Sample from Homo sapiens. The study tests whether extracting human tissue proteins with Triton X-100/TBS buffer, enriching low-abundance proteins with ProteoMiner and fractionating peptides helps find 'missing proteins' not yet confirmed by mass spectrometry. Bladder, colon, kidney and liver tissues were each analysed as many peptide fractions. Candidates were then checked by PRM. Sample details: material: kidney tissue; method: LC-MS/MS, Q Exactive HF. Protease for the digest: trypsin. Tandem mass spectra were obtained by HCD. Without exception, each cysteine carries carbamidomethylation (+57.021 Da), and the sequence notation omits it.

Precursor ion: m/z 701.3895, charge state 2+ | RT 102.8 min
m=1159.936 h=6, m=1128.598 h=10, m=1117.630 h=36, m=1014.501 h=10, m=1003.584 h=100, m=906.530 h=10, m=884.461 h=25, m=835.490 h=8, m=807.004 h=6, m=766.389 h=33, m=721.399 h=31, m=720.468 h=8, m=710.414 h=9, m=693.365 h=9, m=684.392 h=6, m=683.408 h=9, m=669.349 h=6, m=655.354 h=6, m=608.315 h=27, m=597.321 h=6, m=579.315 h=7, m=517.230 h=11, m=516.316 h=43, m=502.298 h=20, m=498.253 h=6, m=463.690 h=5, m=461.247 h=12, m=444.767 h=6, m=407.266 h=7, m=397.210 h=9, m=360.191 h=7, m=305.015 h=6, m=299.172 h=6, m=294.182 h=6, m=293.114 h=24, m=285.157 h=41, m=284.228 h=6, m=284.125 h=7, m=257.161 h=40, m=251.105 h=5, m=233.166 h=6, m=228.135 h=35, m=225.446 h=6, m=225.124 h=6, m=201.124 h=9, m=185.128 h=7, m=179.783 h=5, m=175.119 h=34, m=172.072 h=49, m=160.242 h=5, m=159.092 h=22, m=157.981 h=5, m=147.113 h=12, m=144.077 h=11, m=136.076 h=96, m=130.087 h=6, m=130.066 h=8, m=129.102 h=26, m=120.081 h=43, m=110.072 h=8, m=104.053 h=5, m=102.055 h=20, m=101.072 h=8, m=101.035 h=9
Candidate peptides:
1. (+43.01)-GALNPADITVLFK [very high, 99%]
Molecular formula: C64H104N16O19
Precursor mass error: -1.4 ppm
Explained intensity: 43%
Source protein: Negative elongation factor C/D (NELFCD, Q8IXH7)
Residues: 303-315
Protein's organism: Homo sapiens
Precursor neutral mass: 1400.764 Da
Order not fixed by the main ion series: I8-V10
Matched peaks:
m=1159.936 h=6 [?], m=1128.598 h=10 [?], m=1117.630 h=36 [y10], m=1014.501 h=10 [?], m=1003.584 h=100 [y9], m=906.530 h=10 [y8], m=884.461 h=25 [?], m=835.490 h=8 [y7], m=807.004 h=6 [?], m=766.389 h=33 [?], m=721.399 h=31 [?], m=720.468 h=8 [y6], m=710.414 h=9 [?], m=693.365 h=9 [?], m=684.392 h=6 [?], m=683.408 h=9 [?], m=669.349 h=6 [?], m=655.354 h=6 [?], m=608.315 h=27 [?], m=597.321 h=6 [?], m=579.315 h=7 [?], m=517.230 h=11 [?], m=516.316 h=43 [?], m=502.298 h=20 [y9^2], m=498.253 h=6 [PADIT internal], m=463.690 h=5 [?], m=461.247 h=12 [?], m=444.767 h=6 [y8-18^2], m=407.266 h=7 [y3], m=397.210 h=9 [PADI internal], m=360.191 h=7 [?], m=305.015 h=6 [?], m=299.172 h=6 [ALN internal], m=294.182 h=6 [y2], m=293.114 h=24 [?], m=285.157 h=41 [b3], m=284.228 h=6 [?], m=284.125 h=7 [PAD internal], m=257.161 h=40 [a3], m=251.105 h=5 [?], m=233.166 h=6 [?], m=228.135 h=35 [?], m=225.446 h=6 [?], m=225.124 h=6 [?], m=201.124 h=9 [?], m=185.128 h=7 [?], m=179.783 h=5 [?], m=175.119 h=34 [?], m=172.072 h=49 [b2], m=160.242 h=5 [?], m=159.092 h=22 [?], m=157.981 h=5 [?], m=147.113 h=12 [y1], m=144.077 h=11 [a2], m=136.076 h=96 [?], m=130.087 h=6 [y1-17], m=130.066 h=8 [?], m=129.102 h=26 [y1-18], m=120.081 h=43 [imm. F], m=110.072 h=8 [?], m=104.053 h=5 [?], m=102.055 h=20 [?], m=101.072 h=8 [?], m=101.035 h=9 [b1]